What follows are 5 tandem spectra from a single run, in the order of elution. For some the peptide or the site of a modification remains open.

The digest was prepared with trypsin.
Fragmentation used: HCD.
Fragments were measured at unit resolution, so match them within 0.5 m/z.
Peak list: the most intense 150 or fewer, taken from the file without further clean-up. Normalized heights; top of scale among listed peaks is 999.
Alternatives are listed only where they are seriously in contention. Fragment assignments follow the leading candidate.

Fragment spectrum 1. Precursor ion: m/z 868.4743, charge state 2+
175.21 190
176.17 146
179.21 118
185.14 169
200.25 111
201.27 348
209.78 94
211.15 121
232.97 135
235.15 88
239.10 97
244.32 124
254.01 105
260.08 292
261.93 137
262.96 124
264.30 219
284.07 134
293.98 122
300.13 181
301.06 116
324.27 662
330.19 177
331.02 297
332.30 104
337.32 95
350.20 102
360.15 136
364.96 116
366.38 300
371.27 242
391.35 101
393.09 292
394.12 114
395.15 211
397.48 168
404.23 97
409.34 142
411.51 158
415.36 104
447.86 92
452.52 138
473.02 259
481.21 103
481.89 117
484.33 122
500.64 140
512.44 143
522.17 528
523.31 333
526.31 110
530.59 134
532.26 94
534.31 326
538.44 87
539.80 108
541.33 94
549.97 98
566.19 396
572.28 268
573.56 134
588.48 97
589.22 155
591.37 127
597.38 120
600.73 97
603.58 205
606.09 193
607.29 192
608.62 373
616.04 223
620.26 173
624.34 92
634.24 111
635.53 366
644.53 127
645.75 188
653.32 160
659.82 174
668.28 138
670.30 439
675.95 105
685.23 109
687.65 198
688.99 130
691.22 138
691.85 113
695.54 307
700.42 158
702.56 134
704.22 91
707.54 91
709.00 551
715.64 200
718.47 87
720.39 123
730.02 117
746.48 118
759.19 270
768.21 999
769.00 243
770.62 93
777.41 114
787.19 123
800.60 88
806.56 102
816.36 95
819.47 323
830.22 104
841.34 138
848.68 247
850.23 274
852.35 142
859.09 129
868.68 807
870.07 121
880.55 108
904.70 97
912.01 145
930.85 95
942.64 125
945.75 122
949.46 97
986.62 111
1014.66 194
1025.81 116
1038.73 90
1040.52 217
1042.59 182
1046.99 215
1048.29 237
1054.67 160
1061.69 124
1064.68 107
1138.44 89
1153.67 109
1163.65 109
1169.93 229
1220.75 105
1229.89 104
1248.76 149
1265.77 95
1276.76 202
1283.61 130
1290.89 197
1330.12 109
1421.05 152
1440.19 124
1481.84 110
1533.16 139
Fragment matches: no assignments
Likeliest peptide: none found

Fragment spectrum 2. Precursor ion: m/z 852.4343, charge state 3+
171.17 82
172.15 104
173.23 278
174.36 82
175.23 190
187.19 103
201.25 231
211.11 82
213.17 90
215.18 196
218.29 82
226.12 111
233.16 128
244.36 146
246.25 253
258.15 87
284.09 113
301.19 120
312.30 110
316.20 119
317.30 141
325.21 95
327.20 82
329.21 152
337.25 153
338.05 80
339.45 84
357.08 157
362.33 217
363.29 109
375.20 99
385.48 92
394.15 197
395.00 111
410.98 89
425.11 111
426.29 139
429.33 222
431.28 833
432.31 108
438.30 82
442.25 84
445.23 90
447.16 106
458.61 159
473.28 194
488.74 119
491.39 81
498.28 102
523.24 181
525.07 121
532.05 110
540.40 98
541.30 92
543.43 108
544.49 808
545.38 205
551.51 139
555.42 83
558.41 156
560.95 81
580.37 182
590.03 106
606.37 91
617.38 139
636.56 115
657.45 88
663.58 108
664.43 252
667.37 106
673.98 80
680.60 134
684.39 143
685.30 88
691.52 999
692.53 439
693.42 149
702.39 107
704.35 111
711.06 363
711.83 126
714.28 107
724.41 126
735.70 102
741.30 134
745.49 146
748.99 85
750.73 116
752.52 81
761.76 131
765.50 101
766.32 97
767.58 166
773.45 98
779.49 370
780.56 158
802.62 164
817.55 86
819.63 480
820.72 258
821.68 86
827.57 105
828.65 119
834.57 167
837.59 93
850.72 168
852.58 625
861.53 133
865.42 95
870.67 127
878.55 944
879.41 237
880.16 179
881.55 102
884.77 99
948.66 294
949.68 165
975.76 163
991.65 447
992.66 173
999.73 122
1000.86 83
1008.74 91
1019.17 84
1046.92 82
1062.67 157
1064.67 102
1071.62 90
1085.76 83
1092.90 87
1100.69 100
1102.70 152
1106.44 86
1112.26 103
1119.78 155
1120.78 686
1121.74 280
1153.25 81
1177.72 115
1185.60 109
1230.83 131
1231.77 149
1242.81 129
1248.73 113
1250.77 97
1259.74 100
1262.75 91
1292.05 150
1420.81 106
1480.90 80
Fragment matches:
175.23 → y1+
246.25 → y2+
458.61 → y4+
1062.67 → y19++
1242.81 → y22++
201.25 → b2+
1106.44 → b20++
173.23 → a2+ or y3++
Likeliest peptide: AQ[Deamidated]C[Carbamidomethyl]AINIESPNDKLNSNLNLVAR
Match confidence: low, 55%
Not ruled out: AQC[Carbamidomethyl]AINIESPNDKLNSNLN[Deamidated]LVAR - very low, 15%; AQC[Carbamidomethyl]AINIESPNDKLNSN[Deamidated]LNLVAR - very low, 10%; AQC[Carbamidomethyl]AINIESPNDKLN[Deamidated]SNLNLVAR - very low, 5%

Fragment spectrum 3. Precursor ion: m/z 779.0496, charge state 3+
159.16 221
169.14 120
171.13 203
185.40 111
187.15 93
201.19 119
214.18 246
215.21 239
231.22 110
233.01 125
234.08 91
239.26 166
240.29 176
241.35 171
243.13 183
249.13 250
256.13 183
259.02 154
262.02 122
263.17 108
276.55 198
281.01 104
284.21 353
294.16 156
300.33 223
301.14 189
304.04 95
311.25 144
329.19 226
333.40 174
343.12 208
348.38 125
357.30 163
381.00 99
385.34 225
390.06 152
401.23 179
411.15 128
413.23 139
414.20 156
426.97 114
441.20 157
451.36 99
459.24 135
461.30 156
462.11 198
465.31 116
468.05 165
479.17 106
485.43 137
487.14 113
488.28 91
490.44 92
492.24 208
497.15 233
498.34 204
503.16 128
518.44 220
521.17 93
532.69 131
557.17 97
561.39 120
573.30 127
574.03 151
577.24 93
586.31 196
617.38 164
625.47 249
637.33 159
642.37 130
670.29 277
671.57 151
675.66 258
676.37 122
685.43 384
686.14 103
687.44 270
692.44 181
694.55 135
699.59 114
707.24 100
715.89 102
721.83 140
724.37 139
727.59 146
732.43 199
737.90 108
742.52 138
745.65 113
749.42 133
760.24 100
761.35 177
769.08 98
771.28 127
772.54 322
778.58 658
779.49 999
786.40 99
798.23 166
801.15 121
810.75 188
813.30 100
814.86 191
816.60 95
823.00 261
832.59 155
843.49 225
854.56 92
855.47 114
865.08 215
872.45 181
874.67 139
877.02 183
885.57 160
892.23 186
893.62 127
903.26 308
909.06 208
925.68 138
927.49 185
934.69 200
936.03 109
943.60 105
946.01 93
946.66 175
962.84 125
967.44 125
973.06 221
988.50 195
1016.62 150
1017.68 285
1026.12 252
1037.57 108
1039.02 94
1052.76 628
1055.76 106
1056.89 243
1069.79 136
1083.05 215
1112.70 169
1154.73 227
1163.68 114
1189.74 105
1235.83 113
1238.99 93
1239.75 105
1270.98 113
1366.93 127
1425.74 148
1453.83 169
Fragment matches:
625.47 → y5+
1052.76 → y10+
1366.93 → y12+
1069.79 → y20++
357.30 → b3+
414.20 → b4+
586.31 → b6+
685.43 → b7+
742.52 → b8+
1154.73 → b11+
670.29 → b13++
855.47 → b17++
329.19 → a3+
159.16 → Imm-W
Likeliest peptide: VPC[Carbamidomethyl]GDGVGEPWQGAAVEHVLTR at M+1
Match confidence: high, 99%
Modified residues: carbamidomethylation on C3 | Calculated mass: 2333.1223 Da

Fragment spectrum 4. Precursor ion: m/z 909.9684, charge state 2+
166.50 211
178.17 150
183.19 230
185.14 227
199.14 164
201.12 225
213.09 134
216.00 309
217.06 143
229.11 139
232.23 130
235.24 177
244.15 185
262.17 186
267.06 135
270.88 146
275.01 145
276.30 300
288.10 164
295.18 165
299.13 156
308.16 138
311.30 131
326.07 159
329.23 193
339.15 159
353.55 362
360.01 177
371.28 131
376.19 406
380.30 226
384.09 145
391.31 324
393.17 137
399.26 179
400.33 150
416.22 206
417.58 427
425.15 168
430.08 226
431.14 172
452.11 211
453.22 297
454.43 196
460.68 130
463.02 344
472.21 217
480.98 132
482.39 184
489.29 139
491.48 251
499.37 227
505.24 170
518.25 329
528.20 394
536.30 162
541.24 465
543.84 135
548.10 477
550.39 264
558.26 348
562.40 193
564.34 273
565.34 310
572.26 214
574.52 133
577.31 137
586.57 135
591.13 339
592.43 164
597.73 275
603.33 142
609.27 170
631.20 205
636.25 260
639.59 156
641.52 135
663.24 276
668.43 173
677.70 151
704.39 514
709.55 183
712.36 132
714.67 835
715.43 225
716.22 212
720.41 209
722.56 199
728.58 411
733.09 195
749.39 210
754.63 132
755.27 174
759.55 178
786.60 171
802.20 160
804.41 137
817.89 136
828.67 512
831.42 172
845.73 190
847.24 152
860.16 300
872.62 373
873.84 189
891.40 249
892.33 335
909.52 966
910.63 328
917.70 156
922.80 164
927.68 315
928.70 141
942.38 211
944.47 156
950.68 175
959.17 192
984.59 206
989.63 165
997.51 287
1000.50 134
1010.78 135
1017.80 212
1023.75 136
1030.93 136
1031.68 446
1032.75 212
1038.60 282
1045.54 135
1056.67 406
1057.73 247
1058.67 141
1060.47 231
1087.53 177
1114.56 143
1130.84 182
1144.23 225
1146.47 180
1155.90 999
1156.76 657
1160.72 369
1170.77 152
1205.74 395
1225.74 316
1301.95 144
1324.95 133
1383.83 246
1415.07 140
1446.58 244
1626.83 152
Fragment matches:
276.30 → y2+
391.31 → y3+
714.67 → y6+
828.67 → y7+
927.68 → y8+
1056.67 → y9+
1155.90 → y10+
1383.83 → y12+
860.16 → y15++
201.12 → b2+
550.39 → b5+
183.19 → b2-H2O+
928.70 → y8+ M+1
1057.73 → y9+ M+1
1156.76 → y10+ M+1
Likeliest peptide: VTSM[Oxidation]DIVEVNPILDTR at M+1
Match confidence: high, 99%
Modified residues: oxidation on M4 | Calculated mass: 1816.9241 Da

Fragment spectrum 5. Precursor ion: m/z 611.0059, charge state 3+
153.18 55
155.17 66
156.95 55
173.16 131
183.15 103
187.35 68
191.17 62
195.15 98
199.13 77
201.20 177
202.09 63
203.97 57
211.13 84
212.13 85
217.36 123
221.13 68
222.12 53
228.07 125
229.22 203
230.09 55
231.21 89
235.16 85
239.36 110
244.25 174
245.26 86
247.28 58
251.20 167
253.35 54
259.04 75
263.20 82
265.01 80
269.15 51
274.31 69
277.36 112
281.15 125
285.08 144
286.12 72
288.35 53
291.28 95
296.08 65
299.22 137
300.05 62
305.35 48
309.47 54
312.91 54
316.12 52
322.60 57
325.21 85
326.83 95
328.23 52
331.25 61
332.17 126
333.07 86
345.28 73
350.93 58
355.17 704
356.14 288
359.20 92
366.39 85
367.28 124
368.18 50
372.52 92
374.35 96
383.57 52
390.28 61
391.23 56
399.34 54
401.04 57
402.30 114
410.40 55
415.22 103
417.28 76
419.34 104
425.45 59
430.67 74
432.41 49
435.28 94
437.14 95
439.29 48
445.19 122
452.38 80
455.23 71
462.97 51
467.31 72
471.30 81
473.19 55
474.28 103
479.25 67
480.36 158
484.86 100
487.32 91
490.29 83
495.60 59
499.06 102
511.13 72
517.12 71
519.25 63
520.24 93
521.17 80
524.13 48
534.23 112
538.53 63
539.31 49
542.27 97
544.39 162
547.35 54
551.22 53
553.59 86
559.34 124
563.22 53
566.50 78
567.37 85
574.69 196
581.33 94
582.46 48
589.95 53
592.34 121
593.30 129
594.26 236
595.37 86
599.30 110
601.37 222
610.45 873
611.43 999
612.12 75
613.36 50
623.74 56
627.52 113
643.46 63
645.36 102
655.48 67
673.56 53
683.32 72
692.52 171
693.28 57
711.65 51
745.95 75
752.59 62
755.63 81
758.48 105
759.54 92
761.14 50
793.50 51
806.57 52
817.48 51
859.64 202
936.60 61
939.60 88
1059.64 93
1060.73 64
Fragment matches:
244.25 → y2+
544.39 → y5+
643.46 → y6+
758.48 → y7+
1059.64 → y10+
325.21 → b3+
559.34 → b5+
594.26 → b11++
439.29 → y4-H2O+
211.13 → b2-NH3+
1060.73 → y10+ M+1
Likeliest peptide: LNPSFIVTVTDVSNVPK at M+1
Match confidence: fairly high, 90%
Modified residues: none | Calculated mass: 1828.9935 Da